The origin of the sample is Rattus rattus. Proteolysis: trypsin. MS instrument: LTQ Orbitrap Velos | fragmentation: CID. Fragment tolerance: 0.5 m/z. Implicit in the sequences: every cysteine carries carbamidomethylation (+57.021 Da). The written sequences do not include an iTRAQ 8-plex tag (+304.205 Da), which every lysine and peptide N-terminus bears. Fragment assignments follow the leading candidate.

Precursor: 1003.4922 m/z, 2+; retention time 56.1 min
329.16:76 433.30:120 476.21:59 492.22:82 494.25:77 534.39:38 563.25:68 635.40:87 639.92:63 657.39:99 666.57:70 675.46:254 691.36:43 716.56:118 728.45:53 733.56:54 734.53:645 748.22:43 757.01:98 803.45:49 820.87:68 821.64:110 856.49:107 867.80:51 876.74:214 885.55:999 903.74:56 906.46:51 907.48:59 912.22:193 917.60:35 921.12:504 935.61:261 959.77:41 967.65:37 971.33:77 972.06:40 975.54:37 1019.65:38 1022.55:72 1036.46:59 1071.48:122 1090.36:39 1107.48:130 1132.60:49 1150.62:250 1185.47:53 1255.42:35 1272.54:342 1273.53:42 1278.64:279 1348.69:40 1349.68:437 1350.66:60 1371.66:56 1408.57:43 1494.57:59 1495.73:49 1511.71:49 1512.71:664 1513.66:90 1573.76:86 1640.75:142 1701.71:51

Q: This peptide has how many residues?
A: Its length is 15 residues.

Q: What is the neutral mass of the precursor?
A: Computed: 2004.970 Da. Method: (m/z − 1.00728) × 2.

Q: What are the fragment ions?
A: b11 at 1512.71, b4 at 734.53, b10 at 1349.68, y11 at 1272.54, b9 at 1278.64, b6 at 935.61, b8 at 1150.62, b12 at 1640.75, y9 at 1071.48, b1 at 433.30, b4-H2O at 716.56, b5 at 821.64, y7 at 856.49, y5 at 657.39, b11 13C at 1513.66, b3 at 635.40, y14 at 1573.76, y4 at 494.25, b7 at 1022.55, b10 13C at 1350.66, y4-H2O at 476.21, a6 at 907.48, y12 at 1371.66, y6 at 728.45, y10 at 1185.47, b8-H2O at 1132.60, b5-H2O at 803.45, y11 13C at 1273.53, b2 at 534.39, b6-H2O at 917.60

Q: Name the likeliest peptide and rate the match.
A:
  QTTVSNSQQAYQEAF	near certain

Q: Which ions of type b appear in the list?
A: b1, b2, b3, b4, b5, b6, b7, b8, b9, b10, b11 and b12.